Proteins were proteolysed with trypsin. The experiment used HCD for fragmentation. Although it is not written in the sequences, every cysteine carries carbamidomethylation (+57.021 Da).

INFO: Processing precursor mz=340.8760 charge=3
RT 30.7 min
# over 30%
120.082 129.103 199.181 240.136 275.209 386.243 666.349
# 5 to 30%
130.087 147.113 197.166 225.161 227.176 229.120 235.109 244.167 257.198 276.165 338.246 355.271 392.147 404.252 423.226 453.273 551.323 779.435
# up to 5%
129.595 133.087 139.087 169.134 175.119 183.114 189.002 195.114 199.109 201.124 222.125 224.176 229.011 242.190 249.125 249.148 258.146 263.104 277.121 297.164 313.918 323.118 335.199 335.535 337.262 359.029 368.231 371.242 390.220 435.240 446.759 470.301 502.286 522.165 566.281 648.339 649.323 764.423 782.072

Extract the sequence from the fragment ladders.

In neutral form, the 3+ precursor at m/z 340.8760 has a mass of 1019.606 Da.

y ladder as read from the C-terminus, with water plus a proton (19.018) as the base:
y1 147.113: +128.095 = K
y2 275.209: +128.096 = K
y3 404.252: +129.043 = E
y4 551.323: +147.071 = F
y5 666.349: +115.026 = D
y6 779.435: +113.086 = L/I
Beyond the last y ion, up to the whole peptide (MH+): 241.18 = possibly K + L/I (order not shown)

The b ladder begins at 1.007 (a proton) and is read from the N-terminus:
b2 242.190: +241.183 = possibly K + L/I (order not shown)
b3 355.271: +113.081 = L/I
b4 470.301: +115.030 = D

From these steps alone: {241.183}LDFEKK. I and L are not distinguished.

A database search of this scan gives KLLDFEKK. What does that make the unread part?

The gap of 241.183 is KL, calculated 241.179.
Peptide mass: 1019.602 Da (calculated).

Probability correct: 99%
Fragment matches:
m/z 120.082: F immonium
m/z 129.103: y1-18
m/z 129.595: y2-17^2+
m/z 130.087: y1-17
m/z 147.113: y1
m/z 169.134: b3-18^2+
m/z 199.181: int. LL-28
m/z 201.124: int. LD-28
m/z 224.176: b2-18
m/z 225.161: b2-17
m/z 227.176: int. LL
m/z 229.120: int. LD
m/z 235.109: int. DF-28
m/z 240.136: int. EK-18
m/z 242.190: b2
m/z 249.125: int. FE-28
m/z 257.198: y2-18
m/z 258.146: int. EK
m/z 263.104: int. DF
m/z 275.209: y2
m/z 276.165: y4^2+
m/z 277.121: int. FE
m/z 335.199: p-17^3+
m/z 335.535: p-17^3+ iso1
m/z 337.262: b3-18
m/z 338.246: b3-17
m/z 355.271: b3
m/z 386.243: y3-18
m/z 390.220: y6^2+
m/z 392.147: int. DFE
m/z 404.252: y3
m/z 446.759: y7^2+
m/z 453.273: b4-17
m/z 470.301: b4
m/z 551.323: y4
m/z 648.339: y5-18
m/z 649.323: y5-17
m/z 666.349: y5
m/z 779.435: y6